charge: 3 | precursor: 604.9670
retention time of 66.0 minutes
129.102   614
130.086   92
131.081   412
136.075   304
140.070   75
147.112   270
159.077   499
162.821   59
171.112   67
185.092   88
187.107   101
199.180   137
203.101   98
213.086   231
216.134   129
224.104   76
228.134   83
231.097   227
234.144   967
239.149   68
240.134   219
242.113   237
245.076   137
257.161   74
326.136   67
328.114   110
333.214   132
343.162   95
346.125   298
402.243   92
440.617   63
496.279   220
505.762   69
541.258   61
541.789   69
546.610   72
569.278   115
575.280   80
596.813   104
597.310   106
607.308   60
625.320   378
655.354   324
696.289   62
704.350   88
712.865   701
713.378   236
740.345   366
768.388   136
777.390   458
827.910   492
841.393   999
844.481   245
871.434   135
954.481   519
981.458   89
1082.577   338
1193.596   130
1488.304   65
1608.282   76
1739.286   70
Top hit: ASTEDVQKLTDEYVSK
Confidence: confident
Chemical formula: C77H125N19O31 | Calculated mass: 1811.8789 Da | Precursor error: +0.2 ppm | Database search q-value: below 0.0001 | Measured neutral mass: 1811.879 Da
What each peak is: 129.102 y1-H2O, 130.086 y1-NH3, 131.081 a2, 136.075 Y immonium, 147.112 y1, 159.077 b2, 187.107 VS internal, 203.101 TE-CO internal, 213.086 TE-H2O internal, 216.134 y2-H2O, 228.134 VQ internal, 231.097 TE internal, 234.144 y2, 242.113 b3-H2O, 245.076 ED internal, 257.161 QK internal, 328.114 TED-H2O internal, 333.214 y3, 343.162 DVQ internal, 346.125 TED internal, 496.279 y4, 541.789 y9++, 596.813 y10-H2O++, 597.310 y10-NH3++, 607.308 y5-H2O, 625.320 y5, 655.354 y11++, 704.350 y12-NH3++, 712.865 y12++, 740.345 y6, 768.388 y13-H2O++, 777.390 y13++, 827.910 y14++, 841.393 y7, 871.434 y15++, 954.481 y8, 1082.577 y9, 1193.596 y10-NH3

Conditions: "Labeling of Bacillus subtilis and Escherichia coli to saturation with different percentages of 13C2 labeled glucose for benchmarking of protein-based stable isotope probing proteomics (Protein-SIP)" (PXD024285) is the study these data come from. Organisms in this study: Escherichia coli and Bacillus subtilis subsp. subtilis 6051-HGW. Conditions of this sample: strain: ATCC 6051; material: cells; medium: Bacillus minimal medium with glucose; treatment: glucose-2-13C labeling; dose: 0% 13C2 glucose (natural abundance). The digestion used trypsin. Fragmentation: HCD; instrument: Q Exactive Plus.